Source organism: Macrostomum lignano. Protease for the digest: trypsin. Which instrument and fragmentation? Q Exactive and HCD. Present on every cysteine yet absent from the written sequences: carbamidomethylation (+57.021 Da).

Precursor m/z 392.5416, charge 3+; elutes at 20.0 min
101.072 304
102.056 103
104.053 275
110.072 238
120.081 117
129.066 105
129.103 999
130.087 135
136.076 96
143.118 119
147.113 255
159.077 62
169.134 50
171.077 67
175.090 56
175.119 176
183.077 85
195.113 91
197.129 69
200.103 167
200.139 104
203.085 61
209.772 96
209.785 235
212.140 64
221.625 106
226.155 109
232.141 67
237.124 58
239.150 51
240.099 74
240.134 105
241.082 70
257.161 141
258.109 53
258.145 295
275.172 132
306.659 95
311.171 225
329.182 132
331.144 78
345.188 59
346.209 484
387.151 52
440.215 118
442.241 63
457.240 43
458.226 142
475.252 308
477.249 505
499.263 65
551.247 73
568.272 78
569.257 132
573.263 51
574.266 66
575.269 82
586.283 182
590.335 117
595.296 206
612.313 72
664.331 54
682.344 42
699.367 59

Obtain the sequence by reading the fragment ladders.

Precursor m/z = 392.5416, charge = 3+, neutral mass = 1174.603 Da.

y series read C-terminus first; origin at water plus a proton (19.018):
y1 147.113: +128.095 = K
y2 275.172: +128.059 = Q
y3 346.209: +71.037 = A
y4 477.249: +131.040 = M
y5 590.335: +113.086 = L/I
Final y -> MH+: 585.28 = a stretch of undetermined residues

The b ladder begins at 1.007 (a proton) and is read from the N-terminus:
b2 200.139: +199.132 = a gap that fits A + K (order open)
b3 329.182: +129.043 = E
b4 458.226: +129.044 = E
b5 586.283: +128.057 = Q
b6 699.367: +113.084 = L/I

Reading, N- to C-terminus: [199.132]EEQLMAQK (unresolved stretches are given as masses). Each L may be isoleucine.

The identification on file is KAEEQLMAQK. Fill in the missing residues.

The gap of 199.132 is KA, calculated 199.132.
Peptide mass: 1174.602 Da (calculated).

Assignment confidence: 0.99
Peak assignments:
- 101.072: Imm-Q
- 102.056: Imm-E
- 104.053: Imm-M
- 129.103: y1-18
- 130.087: y1-17
- 147.113: y1
- 200.139: b2
- 257.161: y2-18
- 258.145: y2-17
- 275.172: y2
- 311.171: b3-18
- 329.182: b3
- 331.144: MAQ internal
- 346.209: y3
- 387.151: EEQ internal
- 440.215: b4-18
- 458.226: b4
- 477.249: y4
- 568.272: b5-18
- 569.257: b5-17
- 586.283: b5
- 590.335: y5
- 682.344: b6-17
- 699.367: b6